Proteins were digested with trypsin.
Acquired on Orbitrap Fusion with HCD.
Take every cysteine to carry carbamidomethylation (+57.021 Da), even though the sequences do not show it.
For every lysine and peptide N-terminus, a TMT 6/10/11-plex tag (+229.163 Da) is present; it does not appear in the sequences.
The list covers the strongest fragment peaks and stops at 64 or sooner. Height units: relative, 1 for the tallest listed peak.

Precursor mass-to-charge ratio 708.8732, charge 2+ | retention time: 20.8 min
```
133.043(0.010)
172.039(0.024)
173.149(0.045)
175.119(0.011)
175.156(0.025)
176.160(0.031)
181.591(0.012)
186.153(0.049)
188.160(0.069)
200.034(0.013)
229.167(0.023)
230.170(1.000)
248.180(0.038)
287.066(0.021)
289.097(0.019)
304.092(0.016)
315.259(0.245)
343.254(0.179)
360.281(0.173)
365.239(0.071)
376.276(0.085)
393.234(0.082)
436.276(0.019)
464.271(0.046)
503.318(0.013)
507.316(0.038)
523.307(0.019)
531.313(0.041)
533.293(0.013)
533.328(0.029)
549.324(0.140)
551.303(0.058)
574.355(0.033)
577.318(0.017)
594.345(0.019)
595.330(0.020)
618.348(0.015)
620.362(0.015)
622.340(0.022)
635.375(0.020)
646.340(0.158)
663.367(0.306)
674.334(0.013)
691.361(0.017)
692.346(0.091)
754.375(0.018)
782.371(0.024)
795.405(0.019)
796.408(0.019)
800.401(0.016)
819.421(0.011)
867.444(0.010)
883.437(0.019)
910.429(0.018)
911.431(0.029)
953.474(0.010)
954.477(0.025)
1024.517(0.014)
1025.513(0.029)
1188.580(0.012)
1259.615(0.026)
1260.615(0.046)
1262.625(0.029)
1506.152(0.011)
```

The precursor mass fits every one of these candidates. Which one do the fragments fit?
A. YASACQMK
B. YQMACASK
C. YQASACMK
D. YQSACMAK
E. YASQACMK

YASACQMK, labeled A. b and y ions matched: 12 for A, 3 for B, 5 for C, 3 for D and 8 for E.

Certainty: 99%
Interpreted peaks: 133.04 [Imm-C(cam)], 230.17 [tag ion], 365.24 [a1], 376.28 [y1], 393.23 [b1], 436.28 [a2], 464.27 [b2], 507.32 [y2], 523.31 [a3], 533.29 [b3-18], 551.30 [b3], 594.35 [a4], 618.35 [y3-17], 622.34 [b4], 635.38 [y3], 754.38 [a5], 782.37 [b5], 795.41 [y4], 796.41 [y4 isotope], 910.43 [b6], 953.47 [y6], 1024.52 [y7]